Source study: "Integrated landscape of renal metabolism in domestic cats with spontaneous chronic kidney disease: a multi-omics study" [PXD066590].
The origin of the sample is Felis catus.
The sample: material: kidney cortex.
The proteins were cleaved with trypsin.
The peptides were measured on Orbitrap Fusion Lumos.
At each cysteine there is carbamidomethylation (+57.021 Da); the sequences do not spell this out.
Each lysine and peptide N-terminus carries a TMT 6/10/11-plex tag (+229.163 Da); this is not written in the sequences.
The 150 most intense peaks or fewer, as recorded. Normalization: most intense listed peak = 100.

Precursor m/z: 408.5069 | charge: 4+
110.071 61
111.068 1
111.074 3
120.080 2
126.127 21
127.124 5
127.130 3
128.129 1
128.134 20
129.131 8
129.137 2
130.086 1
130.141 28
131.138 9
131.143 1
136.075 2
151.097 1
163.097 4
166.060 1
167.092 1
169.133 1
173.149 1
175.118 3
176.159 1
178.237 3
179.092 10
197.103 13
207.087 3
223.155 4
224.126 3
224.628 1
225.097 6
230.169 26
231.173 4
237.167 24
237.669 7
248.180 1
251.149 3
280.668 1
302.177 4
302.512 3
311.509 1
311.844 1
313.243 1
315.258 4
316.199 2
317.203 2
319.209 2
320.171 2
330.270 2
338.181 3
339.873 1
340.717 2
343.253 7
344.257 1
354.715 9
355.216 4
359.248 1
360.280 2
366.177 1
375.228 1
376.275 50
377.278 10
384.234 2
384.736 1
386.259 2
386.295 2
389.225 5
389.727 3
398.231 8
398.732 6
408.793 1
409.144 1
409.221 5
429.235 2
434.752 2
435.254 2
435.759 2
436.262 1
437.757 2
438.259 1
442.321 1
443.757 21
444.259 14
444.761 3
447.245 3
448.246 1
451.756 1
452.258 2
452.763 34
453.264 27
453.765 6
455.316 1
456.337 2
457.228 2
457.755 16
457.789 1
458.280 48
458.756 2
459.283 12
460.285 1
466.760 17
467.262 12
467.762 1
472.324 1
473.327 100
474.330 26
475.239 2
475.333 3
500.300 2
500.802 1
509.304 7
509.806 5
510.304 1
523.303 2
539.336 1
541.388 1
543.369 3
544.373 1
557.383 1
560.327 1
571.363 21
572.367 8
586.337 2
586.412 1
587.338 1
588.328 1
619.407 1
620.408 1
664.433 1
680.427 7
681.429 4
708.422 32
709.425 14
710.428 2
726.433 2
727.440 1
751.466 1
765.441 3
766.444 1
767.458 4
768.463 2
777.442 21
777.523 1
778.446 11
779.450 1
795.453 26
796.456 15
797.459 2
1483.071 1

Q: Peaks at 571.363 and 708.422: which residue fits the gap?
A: That is a gap of 137.059, so it matches histidine (H) (residue mass 137.059).

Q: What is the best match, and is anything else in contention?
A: IDIHSHILPK
Reliability: 0.99

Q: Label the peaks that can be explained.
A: 110.071 = imm. H, 111.074 = imm. H M+1, 126.127 = reporter ion, 127.124 = reporter ion, 127.130 = reporter ion, 128.129 = reporter ion, 128.134 = reporter ion, 129.131 = reporter ion, 129.137 = reporter ion, 130.141 = reporter ion, 131.138 = reporter ion, 131.143 = reporter ion, 197.103 = int HS-CO, 207.087 = int HS-H2O, 223.155 = int IH-CO, 225.097 = int HS, 230.169 = tag ion, 231.173 = tag ion M+1, 237.167 = y2^2+, 237.669 = y2^2+ M+1, 251.149 = int IH, 311.509 = b6^3+, 311.844 = b6^3+ M+1, 315.258 = a1, 320.171 = int IHS-H2O, 338.181 = int IHS, 343.253 = b1, 344.257 = b1 M+1, 354.715 = b4^2+, 355.216 = b4^2+ M+1, 359.248 = y1-NH3, 366.177 = int DIH, 376.275 = y1, 377.278 = y1 M+1, 389.225 = b5-H2O^2+, 389.727 = b5-H2O^2+ M+1, 398.231 = b5^2+, 398.732 = b5^2+ M+1, 455.316 = y2-H2O, 457.755 = b6-H2O^2+, 458.280 = b2, 459.283 = b2 M+1, 460.285 = b2 M+2, 466.760 = b6^2+, 467.262 = b6^2+ M+1, 467.762 = b6^2+ M+2, 473.327 = y2, 474.330 = y2 M+1, 475.239 = int IHSH, 475.333 = y2 M+2, 523.303 = b7^2+, 543.369 = a3, 544.373 = a3 M+1, 571.363 = b3, 572.367 = b3 M+1, 586.412 = y3, 680.427 = a4, 681.429 = a4 M+1, 708.422 = b4, 709.425 = b4 M+1, 710.428 = b4 M+2, 767.458 = a5, 768.463 = a5 M+1, 777.442 = b5-H2O, 778.446 = b5-H2O M+1, 779.450 = b5-H2O M+2, 795.453 = b5, 796.456 = b5 M+1, 797.459 = b5 M+2

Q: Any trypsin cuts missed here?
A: Missed sites: 0.

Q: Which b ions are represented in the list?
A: b1, b2, b3, b4, b5, b6 and b7.

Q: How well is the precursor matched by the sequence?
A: Theoretical m/z 408.5066; mass error +0.8 ppm.